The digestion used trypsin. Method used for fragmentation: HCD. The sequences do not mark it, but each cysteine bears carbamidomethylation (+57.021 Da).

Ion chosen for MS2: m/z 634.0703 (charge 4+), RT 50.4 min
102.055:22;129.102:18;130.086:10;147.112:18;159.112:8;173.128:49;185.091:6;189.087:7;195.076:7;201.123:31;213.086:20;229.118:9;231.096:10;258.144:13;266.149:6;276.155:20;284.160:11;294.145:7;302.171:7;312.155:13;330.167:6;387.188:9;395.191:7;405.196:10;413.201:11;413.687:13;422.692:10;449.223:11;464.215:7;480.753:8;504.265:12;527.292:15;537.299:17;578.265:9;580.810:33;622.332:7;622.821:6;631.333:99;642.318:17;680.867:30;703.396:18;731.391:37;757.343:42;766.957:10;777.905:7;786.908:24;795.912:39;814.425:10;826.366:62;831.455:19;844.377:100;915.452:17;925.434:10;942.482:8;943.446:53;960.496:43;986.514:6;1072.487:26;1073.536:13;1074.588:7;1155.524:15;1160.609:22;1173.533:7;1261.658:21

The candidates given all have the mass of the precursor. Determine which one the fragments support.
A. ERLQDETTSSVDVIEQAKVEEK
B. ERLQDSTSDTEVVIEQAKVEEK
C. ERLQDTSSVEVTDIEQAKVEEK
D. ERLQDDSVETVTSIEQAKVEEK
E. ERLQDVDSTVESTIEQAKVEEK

Answer: D

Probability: 0.99
Explained peaks: 844.38 (b7+) | 631.33 (y11++) | 826.37 (b7-H2O+) | 943.45 (b8+) | 173.13 (int(TV-CO)) | 960.50 (y8+) | 757.34 (b6+) | 795.91 (y14++) | 731.39 (y13++) | 580.81 (y10++) | 201.12 (int(TV)) | 680.87 (y12++) | 1072.49 (b9+) | 786.91 (y14-H2O++) | 102.06 (a1+) | 1160.61 (y10+) | 1261.66 (y11+) | 276.16 (y2+) | 213.09 (int(ET-H2O)) | 831.46 (y7+) | 703.40 (y6+) | 129.10 (y1-H2O+) | 147.11 (y1+) | 915.45 (a8+) | 642.32 (b5+) | 537.30 (y9++) | 527.29 (b4+) | 1155.52 (b10-H2O+) | 258.14 (y2-H2O+) | 413.69 (b7-H2O++) | 312.16 (int(VET-H2O)) | 504.27 (y4+) | 284.16 (int(TVT-H2O)) | 231.10 (int(ET)) | 130.09 (y1-NH3+) | 814.43 (y7-NH3+) | 422.69 (b7++) | 405.20 (y3+) | 925.43 (b8-H2O+) | 387.19 (y3-H2O+) | 578.27 (b10-H2O++) | 229.12 (int(VE)) | 480.75 (y8++) | 942.48 (y8-H2O+) | 1173.53 (b10+) | 189.09 (int(TS)) | 302.17 (int(TVT)) | 622.33 (y11-H2O++) | 622.82 (y11-NH3++) | 330.17 (int(VET))